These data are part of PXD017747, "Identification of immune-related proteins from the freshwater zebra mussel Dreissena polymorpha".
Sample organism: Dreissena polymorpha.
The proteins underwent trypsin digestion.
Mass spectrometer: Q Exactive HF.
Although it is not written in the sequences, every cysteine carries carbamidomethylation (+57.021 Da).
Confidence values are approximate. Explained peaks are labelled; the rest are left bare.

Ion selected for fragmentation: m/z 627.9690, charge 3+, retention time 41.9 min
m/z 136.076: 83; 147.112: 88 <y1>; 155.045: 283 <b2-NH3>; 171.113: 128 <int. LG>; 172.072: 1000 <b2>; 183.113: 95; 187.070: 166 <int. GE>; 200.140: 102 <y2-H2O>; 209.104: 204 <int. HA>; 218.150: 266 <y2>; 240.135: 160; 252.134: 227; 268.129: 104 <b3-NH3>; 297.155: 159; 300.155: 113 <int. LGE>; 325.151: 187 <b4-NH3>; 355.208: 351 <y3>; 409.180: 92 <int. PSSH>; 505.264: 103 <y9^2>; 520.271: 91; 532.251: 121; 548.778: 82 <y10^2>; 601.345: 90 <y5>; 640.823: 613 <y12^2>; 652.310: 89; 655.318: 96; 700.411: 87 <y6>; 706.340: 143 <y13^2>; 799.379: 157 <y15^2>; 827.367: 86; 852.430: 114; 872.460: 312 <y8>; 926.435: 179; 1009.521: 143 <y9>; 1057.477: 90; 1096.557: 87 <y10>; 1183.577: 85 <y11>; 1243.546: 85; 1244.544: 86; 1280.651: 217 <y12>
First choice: GNLGEMPSSHGDVFVHAK [confident]
Chemical formula: C81H124N24O26S; Precursor mass error: +0.7 ppm; Bond coverage: 13 of 17; Species: Dreissena polymorpha; Observed mass: 1880.885 Da